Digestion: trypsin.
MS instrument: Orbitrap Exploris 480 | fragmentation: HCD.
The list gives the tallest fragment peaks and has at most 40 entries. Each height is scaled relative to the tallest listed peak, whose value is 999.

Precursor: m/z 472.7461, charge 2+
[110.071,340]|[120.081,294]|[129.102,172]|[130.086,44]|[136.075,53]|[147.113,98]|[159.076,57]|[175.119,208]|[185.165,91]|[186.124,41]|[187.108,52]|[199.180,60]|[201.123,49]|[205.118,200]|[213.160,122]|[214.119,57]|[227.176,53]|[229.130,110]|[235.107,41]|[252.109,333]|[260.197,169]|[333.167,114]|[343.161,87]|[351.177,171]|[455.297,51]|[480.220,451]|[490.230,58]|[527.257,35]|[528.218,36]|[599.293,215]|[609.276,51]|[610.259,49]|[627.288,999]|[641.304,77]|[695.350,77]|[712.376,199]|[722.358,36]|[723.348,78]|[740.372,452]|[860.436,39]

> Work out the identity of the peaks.
205.12 y2, 252.11 b2, 351.18 b3, 480.22 b4, 627.29 b5, 740.37 b6, 187.11 y2-18, 333.17 b3-18, 609.28 b5-18, 610.26 b5-17, 722.36 b6-18, 723.35 b6-17, 599.29 a5, 712.38 a6, 185.17 internal LV-28, 186.12 internal NV-28, 213.16 internal LV, 214.12 internal NV, 343.16 internal NVE, 490.23 internal NVEF, 110.07 imm(H), 120.08 imm(F)

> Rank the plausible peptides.
HNVEFLVS [99%]

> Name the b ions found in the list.
b2, b3, b4, b5 and b6.

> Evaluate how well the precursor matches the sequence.
m/z calculated: 472.7454. Resulting error: +1.4 ppm.

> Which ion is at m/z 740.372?
m/z 740.372 is b6: the first 6 residues (HNVEFL), charge 1+.